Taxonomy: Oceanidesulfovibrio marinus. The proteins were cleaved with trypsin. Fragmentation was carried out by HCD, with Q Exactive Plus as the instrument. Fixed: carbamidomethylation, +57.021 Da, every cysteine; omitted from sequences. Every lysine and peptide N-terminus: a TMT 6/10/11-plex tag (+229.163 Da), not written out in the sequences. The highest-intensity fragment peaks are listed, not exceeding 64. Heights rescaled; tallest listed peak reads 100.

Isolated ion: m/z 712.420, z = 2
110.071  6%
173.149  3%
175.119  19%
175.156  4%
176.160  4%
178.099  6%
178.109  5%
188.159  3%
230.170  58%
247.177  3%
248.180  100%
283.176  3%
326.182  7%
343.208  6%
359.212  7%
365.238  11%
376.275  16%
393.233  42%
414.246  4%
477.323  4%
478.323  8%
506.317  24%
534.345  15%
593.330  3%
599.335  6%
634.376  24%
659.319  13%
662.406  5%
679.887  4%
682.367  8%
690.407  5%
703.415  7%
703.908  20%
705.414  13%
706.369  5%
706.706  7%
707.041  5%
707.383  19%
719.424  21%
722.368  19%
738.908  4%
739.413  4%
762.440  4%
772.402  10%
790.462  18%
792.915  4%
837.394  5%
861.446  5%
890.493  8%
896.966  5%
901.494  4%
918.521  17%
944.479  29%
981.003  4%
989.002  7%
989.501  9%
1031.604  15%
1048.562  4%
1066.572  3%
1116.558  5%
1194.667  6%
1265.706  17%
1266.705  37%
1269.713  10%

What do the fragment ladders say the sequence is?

Neutral mass 1422.825 Da (precursor m/z 712.420, 2+).

From a start of water plus a proton (19.018), the y ions read from the C-terminal end:
y1 376.275: +357.257 = K(+229.16)
y2 477.323: +101.048 = T
y3 534.345: +57.022 = G
y4 662.406: +128.061 = Q
y5 719.424: +57.018 = G
y6 790.462: +71.038 = A
y7 918.521: +128.059 = Q
y8 1031.604: +113.083 = L/I
The whole peptide (MH+) lies 392.23 above the last y ion, matching Y with the terminal +229.16

b ladder from the N-terminus, baseline proton = 1.007:
b1 393.233: +392.226 = Y with the terminal +229.16
b2 506.317: +113.084 = L/I
b3 634.376: +128.059 = Q
b4 705.414: +71.038 = A
b5 762.440: +57.026 = G
b6 890.493: +128.053 = Q
b8 1048.562: +158.069 = a gap consistent with A + S, or G + T
Delta (MH+ - H2O - last b): 357.26 = K(+229.16)

Peptide matched to the spectrum: YIQAGQGTK, computed mass 1422.824 Da. The ladders do not distinguish L from I.

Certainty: confident, 99%
Peak annotations: 230.170 whole tag | 393.233 b1 | 506.317 b2 | 634.376 b3 | 719.424 y5 | 703.908 parent-NH3++ | 790.462 y6 | 918.521 y7 | 376.275 y1 | 534.345 y3 | 1031.604 y8 | 705.414 b4 | 365.238 a1 | 478.323 a2 | 890.493 b6 | 703.415 parent-H2O++ | 662.406 y4 | 477.323 y2 | 901.494 y7-NH3 | 762.440 b5 | 1048.562 b8